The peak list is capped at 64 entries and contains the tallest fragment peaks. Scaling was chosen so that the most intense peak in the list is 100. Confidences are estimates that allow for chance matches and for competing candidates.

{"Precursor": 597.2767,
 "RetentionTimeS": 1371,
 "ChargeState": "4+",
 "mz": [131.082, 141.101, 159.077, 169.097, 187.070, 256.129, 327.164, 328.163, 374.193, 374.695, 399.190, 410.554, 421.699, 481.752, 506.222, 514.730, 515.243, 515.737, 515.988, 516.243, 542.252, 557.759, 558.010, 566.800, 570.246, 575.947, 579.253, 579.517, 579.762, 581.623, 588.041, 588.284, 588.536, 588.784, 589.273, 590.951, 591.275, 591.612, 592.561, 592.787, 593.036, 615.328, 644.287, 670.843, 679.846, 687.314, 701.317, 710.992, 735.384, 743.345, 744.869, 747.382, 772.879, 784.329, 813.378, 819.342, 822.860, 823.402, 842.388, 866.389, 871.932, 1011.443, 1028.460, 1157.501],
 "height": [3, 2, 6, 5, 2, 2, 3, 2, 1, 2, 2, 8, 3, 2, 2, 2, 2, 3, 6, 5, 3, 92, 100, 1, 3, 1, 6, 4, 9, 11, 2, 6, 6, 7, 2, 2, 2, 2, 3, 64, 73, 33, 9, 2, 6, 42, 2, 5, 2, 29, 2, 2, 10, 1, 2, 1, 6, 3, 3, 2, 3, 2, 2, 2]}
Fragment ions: 481.752 = y9^2+, 566.800 = y11^2+ +AV, 615.328 = y12^2+ +P, 410.554 = y12^3+, 679.846 = y13^2+ +E, 772.879 = y15^2+ +GE, 823.402 = y16^2+ +T, 871.932 = y17^2+ +P, 581.623 = y17^3+, 670.843 = y13-18^2+, 256.129 = int. PTG
Peptide: QEEQEPTGEEPAVLGGDKESTR
Estimated confidence: 90%
Theoretical neutral mass: 2385.0932 Da
Share of listed intensity explained: 13%
Observed mass: 2385.078 Da

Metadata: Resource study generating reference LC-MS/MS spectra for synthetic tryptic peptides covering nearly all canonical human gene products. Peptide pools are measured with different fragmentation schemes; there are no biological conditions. Sample conditions: run type: standard. Fragmentation by HCD. Origin: chemical peptide synthesis.